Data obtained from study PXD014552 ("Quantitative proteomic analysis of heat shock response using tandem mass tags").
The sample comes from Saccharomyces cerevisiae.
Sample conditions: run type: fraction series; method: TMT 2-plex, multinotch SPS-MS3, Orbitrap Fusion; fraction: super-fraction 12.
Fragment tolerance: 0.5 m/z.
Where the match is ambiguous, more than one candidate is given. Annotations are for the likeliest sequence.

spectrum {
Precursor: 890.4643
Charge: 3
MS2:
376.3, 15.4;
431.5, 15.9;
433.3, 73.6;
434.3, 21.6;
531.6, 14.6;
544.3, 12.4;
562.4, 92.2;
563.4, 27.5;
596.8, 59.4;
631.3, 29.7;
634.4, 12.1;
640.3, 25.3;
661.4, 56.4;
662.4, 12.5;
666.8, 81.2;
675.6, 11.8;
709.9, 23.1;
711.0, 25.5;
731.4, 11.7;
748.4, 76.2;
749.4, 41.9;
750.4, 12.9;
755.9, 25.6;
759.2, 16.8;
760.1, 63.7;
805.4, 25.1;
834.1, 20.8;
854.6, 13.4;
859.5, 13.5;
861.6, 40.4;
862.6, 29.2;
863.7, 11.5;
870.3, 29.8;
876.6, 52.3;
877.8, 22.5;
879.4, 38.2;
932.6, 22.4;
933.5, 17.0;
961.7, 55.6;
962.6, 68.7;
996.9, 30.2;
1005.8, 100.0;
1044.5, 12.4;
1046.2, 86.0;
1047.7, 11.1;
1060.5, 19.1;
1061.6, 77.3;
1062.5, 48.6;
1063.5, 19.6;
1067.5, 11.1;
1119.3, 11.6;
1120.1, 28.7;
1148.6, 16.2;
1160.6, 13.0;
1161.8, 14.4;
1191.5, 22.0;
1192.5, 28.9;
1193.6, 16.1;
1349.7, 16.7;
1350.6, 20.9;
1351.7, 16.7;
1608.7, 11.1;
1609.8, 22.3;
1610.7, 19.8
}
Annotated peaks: 376.3 [y1 +K(tmt)] | 433.3 [y2 +G] | 562.4 [y3 +E] | 661.4 [y4 +V] | 876.6 [y6 +QS] | 1061.6 [y8 +GQ] | 1160.6 [y9 +V] | 1609.8 [y13] | 1148.6 [y19^2] | 1192.5 [y20^2 +S] | 634.4 [b4] | 861.6 [b6 +NI] | 932.6 [b7 +A] | 1060.5 [b8 +Q] | 1191.5 [b9 +M] | 640.3 [b10^2 +S] | 1349.7 [b11 +A] | 675.6 [b11^2] | 1608.7 [b13 +C(cam)V] | 1119.3 [b19^2] | 544.3 [y3-18] | 859.5 [y6-17] | 1044.5 [y8-17] | 731.4 [b5-17 or y5-17] | 748.4 [y5 or b5] | 805.4 [y13^2 or b13^2] | 961.7 [y16^2 or b16^2] | 434.3 [y2 13C] | 563.4 [y3 13C] | 662.4 [y4 13C] | 877.8 [y6 13C] | 933.5 [b7 13C] | 1062.5 [y8 13C] | 1610.7 [y13 13C]
Call: (tmt)-GSFINIAQMSAC(cam)VGQQSVEGK(tmt)
Certainty: 0.99
Alternative assignments: none close
Mods: a TMT 6/10/11-plex tag on the N-terminus, carbamidomethylation on C12 and a TMT 6/10/11-plex tag on K21 | Formula: C108[13C]8H191N29[15N]2O36S2 | Matched intensity: 51% | From protein: DNA-directed RNA polymerase II subunit RPB1 (RPO21, P04050) | Protein positions: 753-773 | Species: Saccharomyces cerevisiae | Order taken from the database: F3-I4, N5-I6, G14-Q15, Q16-S17